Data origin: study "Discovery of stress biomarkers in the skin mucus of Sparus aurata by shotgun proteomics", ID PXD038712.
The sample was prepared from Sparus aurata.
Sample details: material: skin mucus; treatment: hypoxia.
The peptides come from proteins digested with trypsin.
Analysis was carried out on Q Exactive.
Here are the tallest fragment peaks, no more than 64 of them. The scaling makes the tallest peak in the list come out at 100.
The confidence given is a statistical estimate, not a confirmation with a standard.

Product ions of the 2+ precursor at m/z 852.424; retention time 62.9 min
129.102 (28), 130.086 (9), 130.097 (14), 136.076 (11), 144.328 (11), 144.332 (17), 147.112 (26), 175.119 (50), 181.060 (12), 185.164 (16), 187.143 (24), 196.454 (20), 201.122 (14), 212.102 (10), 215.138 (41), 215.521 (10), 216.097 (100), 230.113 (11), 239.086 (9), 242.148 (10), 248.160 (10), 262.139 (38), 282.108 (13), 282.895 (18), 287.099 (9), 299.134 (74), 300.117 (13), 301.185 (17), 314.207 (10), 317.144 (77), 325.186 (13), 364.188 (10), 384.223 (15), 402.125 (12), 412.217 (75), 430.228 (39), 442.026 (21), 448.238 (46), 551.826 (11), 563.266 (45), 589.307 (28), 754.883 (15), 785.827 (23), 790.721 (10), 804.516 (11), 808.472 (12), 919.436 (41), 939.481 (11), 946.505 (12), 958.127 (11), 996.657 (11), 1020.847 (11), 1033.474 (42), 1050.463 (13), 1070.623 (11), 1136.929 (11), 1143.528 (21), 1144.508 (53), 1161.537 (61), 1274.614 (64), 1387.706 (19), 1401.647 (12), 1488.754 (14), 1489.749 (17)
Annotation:
147.112 → y(1) +K
262.139 → y(2) +D
448.238 → y(4) +SV
563.266 → y(5) +D
919.436 → y(9)
1033.474 → y(10) +N
1161.537 → y(11) +Q
1274.614 → y(12) +I
1387.706 → y(13) +L
1488.754 → y(14) +T
216.097 → b(2) +SQ
317.144 → b(3) +T
430.228 → b(4) +L
129.102 → y(1)-18
130.086 → y(1)-17
1143.528 → y(11)-18
1144.508 → y(11)-17
299.134 → b(3)-18
300.117 → b(3)-17
412.217 → b(4)-18
187.143 → internal TL-28
212.102 → internal QT-18
215.138 → internal TL
230.113 → internal QT
242.148 → internal IQ
1489.749 → y(14)+i
Peptide call: SQTLIQNGGEIDSVDK (99%)
Modified residues: none
Formula: C70H118N20O29
Calculated monoisotopic mass: 1702.8374 Da
Share of listed intensity explained: 65%
Backbone bonds with an ion: 10 of 15
Taxon: Sparus aurata
Measured neutral mass: 1702.833 Da
Order not shown by the fragments: S1-Q2, G8-I11, S13-V14